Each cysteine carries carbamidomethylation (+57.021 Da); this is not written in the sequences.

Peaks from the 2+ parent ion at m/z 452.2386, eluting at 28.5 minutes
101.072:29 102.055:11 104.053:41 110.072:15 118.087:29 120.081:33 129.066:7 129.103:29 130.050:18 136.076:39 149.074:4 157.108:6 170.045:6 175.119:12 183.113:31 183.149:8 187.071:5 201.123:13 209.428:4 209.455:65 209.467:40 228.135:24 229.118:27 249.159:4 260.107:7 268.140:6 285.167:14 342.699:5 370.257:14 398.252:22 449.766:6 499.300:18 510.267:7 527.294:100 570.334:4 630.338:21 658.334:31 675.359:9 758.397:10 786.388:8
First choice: RQLEMQV
Conf.: 99%
Modifications: none
Calculated monoisotopic mass: 902.4644 Da
Precursor mass error: -1.9 ppm
Matched intensity: 53%
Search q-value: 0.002
Neutral mass: 902.463 Da
Specificity: one end was not made by the enzyme
Ion assignments: 101.072 Q immonium, 102.055 E immonium, 104.053 M immonium, 118.087 y1, 228.135 y2-18, 229.118 y2-17, 268.140 b2-17, 285.167 b2, 370.257 a3, 398.252 b3, 499.300 a4, 510.267 b4-17, 527.294 b4, 630.338 a5, 658.334 b5, 758.397 a6, 786.388 b6

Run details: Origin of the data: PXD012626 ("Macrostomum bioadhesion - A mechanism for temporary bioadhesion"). Species: Macrostomum lignano. Sample conditions: strain: DV1. Proteolysis was carried out with trypsin. Tandem mass spectra were obtained on Q Exactive by means of HCD fragmentation.